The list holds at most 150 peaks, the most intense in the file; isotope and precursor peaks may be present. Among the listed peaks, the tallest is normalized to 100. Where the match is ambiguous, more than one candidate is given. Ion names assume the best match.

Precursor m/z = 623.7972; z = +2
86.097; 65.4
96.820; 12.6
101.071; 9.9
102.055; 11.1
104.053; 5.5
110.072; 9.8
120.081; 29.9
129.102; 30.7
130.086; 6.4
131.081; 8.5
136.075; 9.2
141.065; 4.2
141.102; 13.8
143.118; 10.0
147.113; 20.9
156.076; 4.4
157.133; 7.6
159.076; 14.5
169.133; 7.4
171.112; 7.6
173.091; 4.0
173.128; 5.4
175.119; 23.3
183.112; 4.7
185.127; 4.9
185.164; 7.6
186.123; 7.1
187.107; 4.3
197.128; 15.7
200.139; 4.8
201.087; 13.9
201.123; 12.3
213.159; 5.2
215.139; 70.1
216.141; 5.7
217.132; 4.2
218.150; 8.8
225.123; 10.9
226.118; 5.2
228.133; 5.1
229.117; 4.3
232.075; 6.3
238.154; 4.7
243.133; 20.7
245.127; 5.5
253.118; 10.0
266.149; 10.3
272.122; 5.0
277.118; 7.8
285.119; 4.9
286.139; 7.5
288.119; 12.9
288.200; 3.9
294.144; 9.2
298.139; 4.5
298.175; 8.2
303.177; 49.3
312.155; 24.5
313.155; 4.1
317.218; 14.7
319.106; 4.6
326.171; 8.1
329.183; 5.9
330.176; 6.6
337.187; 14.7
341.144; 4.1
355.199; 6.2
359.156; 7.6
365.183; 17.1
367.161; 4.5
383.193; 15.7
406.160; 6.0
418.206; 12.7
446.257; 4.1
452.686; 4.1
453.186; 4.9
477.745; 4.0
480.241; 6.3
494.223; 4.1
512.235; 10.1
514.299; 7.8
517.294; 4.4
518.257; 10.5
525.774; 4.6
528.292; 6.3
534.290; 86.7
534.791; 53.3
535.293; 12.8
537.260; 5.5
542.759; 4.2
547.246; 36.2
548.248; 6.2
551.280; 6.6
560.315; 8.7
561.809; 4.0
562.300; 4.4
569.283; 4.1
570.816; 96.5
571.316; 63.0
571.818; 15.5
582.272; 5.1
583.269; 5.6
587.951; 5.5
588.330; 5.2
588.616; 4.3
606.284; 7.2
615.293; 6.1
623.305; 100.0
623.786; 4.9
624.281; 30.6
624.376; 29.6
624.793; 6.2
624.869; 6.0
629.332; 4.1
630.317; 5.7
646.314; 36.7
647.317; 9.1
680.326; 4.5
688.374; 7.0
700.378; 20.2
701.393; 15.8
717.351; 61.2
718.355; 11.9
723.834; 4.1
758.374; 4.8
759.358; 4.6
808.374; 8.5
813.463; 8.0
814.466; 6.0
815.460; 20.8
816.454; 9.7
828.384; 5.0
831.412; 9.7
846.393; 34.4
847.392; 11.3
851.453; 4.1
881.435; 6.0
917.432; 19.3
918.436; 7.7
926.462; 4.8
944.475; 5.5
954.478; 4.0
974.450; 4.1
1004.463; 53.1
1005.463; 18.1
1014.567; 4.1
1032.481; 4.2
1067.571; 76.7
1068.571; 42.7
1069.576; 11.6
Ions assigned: 86.10 [immonium L/I]; 101.07 [immonium Q]; 102.06 [a1]; 175.12 [y1]; 215.14 [a2]; 216.14 [a2 iso1]; 225.12 [b2-H2O]; 243.13 [b2]; 272.12 [internal-AEA]; 288.12 [internal-SAE]; 303.18 [y2]; 312.16 [b3-H2O]; 359.16 [internal-SAEA]; 383.19 [b4-H2O]; 418.21 [y3]; 494.22 [y9-NH3++]; 512.24 [b5-H2O]; 547.25 [y4]; 548.25 [y4 iso1]; 583.27 [b6-H2O]; 646.31 [y5]; 647.32 [y5 iso1]; 717.35 [y6]; 718.36 [y6 iso1]; 828.38 [y7-H2O]; 846.39 [y7]; 847.39 [y7 iso1]; 917.43 [y8]; 918.44 [y8 iso1]; 1004.46 [y9]; 1005.46 [y9 iso1]
Top candidate: ELSAEAVEDQR (99%)
Modifications: none | Monoisotopic mass: 1245.5837 Da | Precursor mass error: -3.1 ppm | Intensity explained: 32% | Bonds covered: 9 of 10 | Stretches of unproven order: E1-L2

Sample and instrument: Conditions of this sample: organism: Synechococcus; treatment: cyanophage infection. Protein digestion was performed with trypsin. Acquisition: HCD on Q Exactive.